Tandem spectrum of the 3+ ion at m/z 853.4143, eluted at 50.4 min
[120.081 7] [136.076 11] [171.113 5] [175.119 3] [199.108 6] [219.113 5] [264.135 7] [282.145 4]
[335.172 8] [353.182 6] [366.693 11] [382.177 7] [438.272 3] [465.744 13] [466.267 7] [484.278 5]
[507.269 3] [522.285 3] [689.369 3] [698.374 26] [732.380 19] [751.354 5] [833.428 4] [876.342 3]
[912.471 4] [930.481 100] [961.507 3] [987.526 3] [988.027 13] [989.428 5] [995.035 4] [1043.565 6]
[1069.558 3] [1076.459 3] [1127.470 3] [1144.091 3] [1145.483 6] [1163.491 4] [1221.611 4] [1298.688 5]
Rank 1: FAYYTDDLSSPPSALPTPQFGQR
Probability correct: 99%
Modifications: none
Molecular formula: C117H168N28O37
Calculated mass: 2557.2125 Da
Error: +3.3 ppm
Intensity explained: 83%
Taxon: Homo sapiens
Residues whose order the peaks leave open: F1-A2, Y4-D7, P12-A14, P18-Q19, F20-Q22
Fragment ions: 175.119 y1+, 507.269 y4+, 732.380 y6+, 366.693 y6++, 833.428 y7+, 930.481 y8+, 465.744 y8++, 1043.565 y9+, 522.285 y9++, 1298.688 y12+, 698.374 y13++, 219.113 b2+, 382.177 b3+, 876.342 b7+, 989.428 b8+, 1076.459 b9+, 1163.491 b10+, 912.471 y8-H2O+, 689.369 y13-H2O++, 1145.483 b10-H2O+, 171.113 internal PT-CO, 199.108 internal PT, 264.135 internal SPP-H2O, 282.145 internal SPP, 353.182 internal PPSA, 466.267 internal PPSAL, 120.081 F immonium, 136.076 Y immonium

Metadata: The sample is from Homo sapiens. Recorded for this sample: strain: U2OS; material: cells; method: Q Exactive HF; fraction: F5. Proteolysis: trypsin. The data were collected using HCD fragmentation.